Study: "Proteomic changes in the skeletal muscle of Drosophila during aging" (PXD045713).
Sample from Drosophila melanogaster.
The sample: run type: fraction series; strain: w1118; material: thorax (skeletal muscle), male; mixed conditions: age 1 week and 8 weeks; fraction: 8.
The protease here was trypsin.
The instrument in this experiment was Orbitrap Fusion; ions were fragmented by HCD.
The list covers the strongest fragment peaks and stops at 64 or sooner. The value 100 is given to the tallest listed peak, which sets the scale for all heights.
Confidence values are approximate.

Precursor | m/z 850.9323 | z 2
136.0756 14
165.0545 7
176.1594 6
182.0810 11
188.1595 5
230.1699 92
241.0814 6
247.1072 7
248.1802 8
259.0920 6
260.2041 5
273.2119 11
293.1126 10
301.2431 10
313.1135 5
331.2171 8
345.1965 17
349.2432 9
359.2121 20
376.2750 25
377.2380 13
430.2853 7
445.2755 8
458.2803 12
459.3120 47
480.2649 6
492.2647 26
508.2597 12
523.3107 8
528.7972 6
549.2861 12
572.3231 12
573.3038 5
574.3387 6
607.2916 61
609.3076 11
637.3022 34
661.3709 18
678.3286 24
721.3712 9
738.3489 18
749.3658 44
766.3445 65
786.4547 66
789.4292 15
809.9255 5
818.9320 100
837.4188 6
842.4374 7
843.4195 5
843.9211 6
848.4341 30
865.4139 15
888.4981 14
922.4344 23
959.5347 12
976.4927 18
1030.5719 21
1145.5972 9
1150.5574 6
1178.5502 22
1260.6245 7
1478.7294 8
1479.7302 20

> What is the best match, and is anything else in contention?
[TMT6plex]-FDDAAVQSDM[Oxidation]K[TMT6plex] (99%)

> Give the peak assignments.
230.1699,whole tag
349.2432,a1
376.2750,y1
377.2380,b1
459.3120,y2-CH4SO
492.2647,b2
523.3107,y2
574.3387,y3-CH4SO
607.2916,b3
661.3709,y4-CH4SO
678.3286,b4
721.3712,a5
749.3658,b5
789.4292,y5-CH4SO
818.9320,parent-CH4SO^2
848.4341,b6
888.4981,y6-CH4SO
959.5347,y7-CH4SO
976.4927,b7
1030.5719,y8-CH4SO
1145.5972,y9-CH4SO
1150.5574,a9
1178.5502,b9
1260.6245,y10-CH4SO

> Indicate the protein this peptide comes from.
Heat shock 70 kDa protein cognate 4 (Hsc70-4, P11147), residues 78 to 88.